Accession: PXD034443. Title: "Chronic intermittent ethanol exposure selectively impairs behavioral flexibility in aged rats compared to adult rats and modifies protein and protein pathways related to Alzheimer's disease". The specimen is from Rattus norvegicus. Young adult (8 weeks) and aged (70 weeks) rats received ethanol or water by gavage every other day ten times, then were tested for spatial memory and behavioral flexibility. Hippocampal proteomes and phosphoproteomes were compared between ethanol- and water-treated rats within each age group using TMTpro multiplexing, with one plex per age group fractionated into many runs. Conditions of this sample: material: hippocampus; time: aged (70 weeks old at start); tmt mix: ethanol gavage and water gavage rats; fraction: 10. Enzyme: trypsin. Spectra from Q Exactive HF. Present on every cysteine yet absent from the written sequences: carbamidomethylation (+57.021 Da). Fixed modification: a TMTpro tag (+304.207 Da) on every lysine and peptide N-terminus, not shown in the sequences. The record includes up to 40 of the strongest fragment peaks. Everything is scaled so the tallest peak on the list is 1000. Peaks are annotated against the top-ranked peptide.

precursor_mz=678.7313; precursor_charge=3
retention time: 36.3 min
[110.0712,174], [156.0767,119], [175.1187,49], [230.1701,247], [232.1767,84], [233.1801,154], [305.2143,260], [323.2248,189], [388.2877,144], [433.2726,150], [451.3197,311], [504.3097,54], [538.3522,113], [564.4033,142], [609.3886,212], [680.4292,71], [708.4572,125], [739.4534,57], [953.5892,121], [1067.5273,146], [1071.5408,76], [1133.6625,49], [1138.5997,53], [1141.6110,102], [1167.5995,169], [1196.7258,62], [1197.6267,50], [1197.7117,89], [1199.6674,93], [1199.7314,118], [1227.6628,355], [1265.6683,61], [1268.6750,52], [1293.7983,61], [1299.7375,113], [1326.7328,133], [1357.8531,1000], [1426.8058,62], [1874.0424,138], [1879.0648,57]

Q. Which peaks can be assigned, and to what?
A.
m/z 451.3197: y1 +K
m/z 538.3522: y2 +S
m/z 609.3886: y3 +A
m/z 708.4572: y4 +V
m/z 953.5892: b3 +TKD
m/z 1227.6628: b5 +CN
m/z 1326.7328: b6 +V
m/z 1199.6674: a5
m/z 305.2143: intact tag

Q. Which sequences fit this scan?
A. TKDCNVVASK
Confidence: confident, 99%

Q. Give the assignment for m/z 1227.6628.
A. Peak at m/z 1227.6628, assigned b5: the first 5 residues (TKDCN), charge 1+.

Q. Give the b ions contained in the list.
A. b3, b5 and b6.

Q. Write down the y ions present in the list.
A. y1, y2, y3 and y4.